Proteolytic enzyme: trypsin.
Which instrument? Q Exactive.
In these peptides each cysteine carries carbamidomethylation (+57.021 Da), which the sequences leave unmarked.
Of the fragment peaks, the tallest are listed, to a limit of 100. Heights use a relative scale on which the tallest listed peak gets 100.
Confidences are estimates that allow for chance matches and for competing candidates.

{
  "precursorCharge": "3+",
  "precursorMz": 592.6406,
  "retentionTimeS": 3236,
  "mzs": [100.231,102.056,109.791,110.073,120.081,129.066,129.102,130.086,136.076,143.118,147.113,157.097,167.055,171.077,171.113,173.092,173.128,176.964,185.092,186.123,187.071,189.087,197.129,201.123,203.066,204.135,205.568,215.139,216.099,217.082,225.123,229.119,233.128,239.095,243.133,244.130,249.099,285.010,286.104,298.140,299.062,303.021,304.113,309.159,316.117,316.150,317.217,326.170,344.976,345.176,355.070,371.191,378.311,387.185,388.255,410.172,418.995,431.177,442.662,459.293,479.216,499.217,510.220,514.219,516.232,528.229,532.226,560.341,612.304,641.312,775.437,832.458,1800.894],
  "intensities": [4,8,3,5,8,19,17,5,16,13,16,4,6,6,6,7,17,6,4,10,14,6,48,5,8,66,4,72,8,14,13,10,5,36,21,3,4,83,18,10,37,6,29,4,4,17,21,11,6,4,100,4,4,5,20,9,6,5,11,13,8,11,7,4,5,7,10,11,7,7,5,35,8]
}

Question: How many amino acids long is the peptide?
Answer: Number of residues: 18.

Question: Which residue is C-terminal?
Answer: Lysine, K.

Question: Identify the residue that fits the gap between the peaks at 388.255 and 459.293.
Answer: A residue mass of 71.037, that of alanine (A), matches the observed gap of 71.038.

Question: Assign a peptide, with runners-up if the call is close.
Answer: EITDSLDAVGNTTAAIGK
Est. probability: 99%

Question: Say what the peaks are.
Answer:
147.113 → y1+
204.135 → y2+
317.217 → y3+
388.255 → y4+
459.293 → y5+
560.341 → y6+
775.437 → y8+
832.458 → y9+
243.133 → b2+
129.102 → y1-H2O+
130.086 → y1-NH3+
186.123 → y2-H2O+
225.123 → b2-H2O+
326.170 → b3-H2O+
528.229 → b5-H2O+
641.312 → b6-H2O+
102.056 → a1+
215.139 → a2+
244.130 → TAA internal
286.104 → TDS-H2O internal
298.140 → DSL-H2O internal
304.113 → TDS internal
316.150 → DSL internal
345.176 → TTAA internal
387.185 → SLDA internal
431.177 → DSLD internal

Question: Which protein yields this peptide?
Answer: Putative K(+)-stimulated pyrophosphate-energized sodium pump (hppA, A0AA87NN75, Treponema medium), residues 462 to 479.

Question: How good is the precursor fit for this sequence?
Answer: Against the calculated m/z of 592.6389, the error is +2.9 ppm.